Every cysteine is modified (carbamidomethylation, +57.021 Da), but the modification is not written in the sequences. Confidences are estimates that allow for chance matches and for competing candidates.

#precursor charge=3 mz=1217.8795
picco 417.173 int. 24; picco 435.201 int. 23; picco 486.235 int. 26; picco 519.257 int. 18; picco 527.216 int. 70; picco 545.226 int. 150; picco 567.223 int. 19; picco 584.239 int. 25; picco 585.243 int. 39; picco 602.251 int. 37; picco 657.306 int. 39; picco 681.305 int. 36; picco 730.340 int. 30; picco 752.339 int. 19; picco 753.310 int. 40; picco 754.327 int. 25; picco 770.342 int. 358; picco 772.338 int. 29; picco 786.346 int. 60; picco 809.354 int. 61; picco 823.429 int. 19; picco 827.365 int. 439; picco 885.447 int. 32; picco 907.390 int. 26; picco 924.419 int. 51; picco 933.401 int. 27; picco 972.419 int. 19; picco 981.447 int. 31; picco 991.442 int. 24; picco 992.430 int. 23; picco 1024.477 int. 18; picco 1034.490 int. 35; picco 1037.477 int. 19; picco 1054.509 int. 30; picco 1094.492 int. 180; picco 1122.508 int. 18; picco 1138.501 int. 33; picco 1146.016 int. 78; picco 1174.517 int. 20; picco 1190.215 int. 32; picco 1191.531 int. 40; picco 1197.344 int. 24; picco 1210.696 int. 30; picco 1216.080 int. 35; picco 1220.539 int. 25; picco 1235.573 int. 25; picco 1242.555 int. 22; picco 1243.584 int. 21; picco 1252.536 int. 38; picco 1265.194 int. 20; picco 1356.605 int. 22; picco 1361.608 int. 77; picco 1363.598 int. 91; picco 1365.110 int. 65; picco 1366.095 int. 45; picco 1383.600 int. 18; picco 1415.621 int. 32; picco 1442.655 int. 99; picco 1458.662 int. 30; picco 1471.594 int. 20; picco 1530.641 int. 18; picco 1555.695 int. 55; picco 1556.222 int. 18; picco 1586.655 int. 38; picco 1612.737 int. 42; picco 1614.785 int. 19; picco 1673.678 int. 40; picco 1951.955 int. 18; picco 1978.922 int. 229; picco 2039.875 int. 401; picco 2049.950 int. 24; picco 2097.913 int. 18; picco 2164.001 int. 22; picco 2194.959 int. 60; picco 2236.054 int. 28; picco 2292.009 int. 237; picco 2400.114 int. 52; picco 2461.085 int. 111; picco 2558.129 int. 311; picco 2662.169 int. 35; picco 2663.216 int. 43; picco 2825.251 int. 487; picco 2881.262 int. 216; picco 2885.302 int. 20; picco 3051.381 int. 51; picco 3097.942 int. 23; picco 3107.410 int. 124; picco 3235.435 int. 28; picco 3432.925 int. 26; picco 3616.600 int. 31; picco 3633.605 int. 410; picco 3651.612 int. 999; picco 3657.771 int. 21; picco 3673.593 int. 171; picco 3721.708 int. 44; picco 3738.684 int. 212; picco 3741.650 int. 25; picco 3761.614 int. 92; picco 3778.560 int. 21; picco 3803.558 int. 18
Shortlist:
1) GSQGSQGPAGPP[Oxidation]GPP[Oxidation]GPPGPP[Oxidation]GVSGGGYDFGFEGDFYR (confidence 0.70)
2) something else (confidence 0.30)
Assignments: 3651.612 -> precursor | 2825.251 -> y(28) | 827.365 -> b(10) | 2039.875 -> y(19) | 770.342 -> b(9) | 2558.129 -> y(25) | 1978.922 -> b(23) | 1094.492 -> b(13) | 545.226 -> b(6) | 3107.410 -> y(32) | 2461.085 -> y(24) | 1146.016 -> y(22)^2+ | 1361.608 -> b(16) | 527.216 -> b(6)-H2O | 809.354 -> b(10)-H2O | 786.346 -> y(6) | 1555.695 -> b(18) | 2400.114 -> b(28) | 924.419 -> b(11) | 1612.737 -> b(19) | 753.310 -> b(9)-NH3 | 1191.531 -> b(14) | 1673.678 -> y(15) | 657.306 -> y(5) | 1586.655 -> y(14) | 1252.536 -> y(10) | 602.251 -> b(7) | 681.305 -> b(8)-H2O | 2662.169 -> b(30) | 1458.662 -> b(17) | 3235.435 -> y(33) | 933.401 -> y(7) | 907.390 -> b(11)-NH3 | 584.239 -> b(7)-H2O | 417.173 -> b(5) | 1174.517 -> y(23)^2+ | 752.339 -> b(9)-H2O | 1037.477 -> b(12) | 972.419 -> y(8)-H2O | 519.257 -> int. PP[Oxidation]GPPG

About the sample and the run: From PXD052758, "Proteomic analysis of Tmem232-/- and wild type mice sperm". The sample under study is from Mus musculus. The digesting enzyme was trypsin. Data acquired on timsTOF Pro. These are deconvoluted peaks, so an ion of higher charge, the precursor included, can appear at its 1+ m/z.